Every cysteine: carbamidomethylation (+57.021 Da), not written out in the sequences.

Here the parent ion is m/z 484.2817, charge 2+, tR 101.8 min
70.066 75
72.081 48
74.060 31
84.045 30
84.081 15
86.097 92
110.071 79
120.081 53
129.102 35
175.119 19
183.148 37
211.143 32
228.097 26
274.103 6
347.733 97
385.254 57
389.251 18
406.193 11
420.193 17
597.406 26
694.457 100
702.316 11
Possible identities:
#1 DGTPIVPIR: confident, 98%
Modifications: none | Precursor error: -1.0 ppm | Species: Pseudomonas putida | Measured neutral mass: 966.549 Da
Explained peaks: 175.12 y_1, 385.25 y_3, 597.41 y_5, 694.46 y_6, 347.73 y_6++, 274.10 b_3, 389.25 y_7-H2O++, 183.15 internal PI-CO, 211.14 internal PI, 70.07 imm. P, 72.08 imm. V, 74.06 imm. T, 86.10 imm. L/I

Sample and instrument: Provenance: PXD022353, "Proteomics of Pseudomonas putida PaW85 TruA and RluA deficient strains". The sample was taken from Pseudomonas putida KT2440. Sample details: strain: PaW85 (KT2440 isogenic); material: whole cells; genotype: rluA deletion; medium: M9 glucose + casamino acids; time: mid-log phase. Digestion was done with trypsin. Instrument of acquisition: LTQ Orbitrap XL.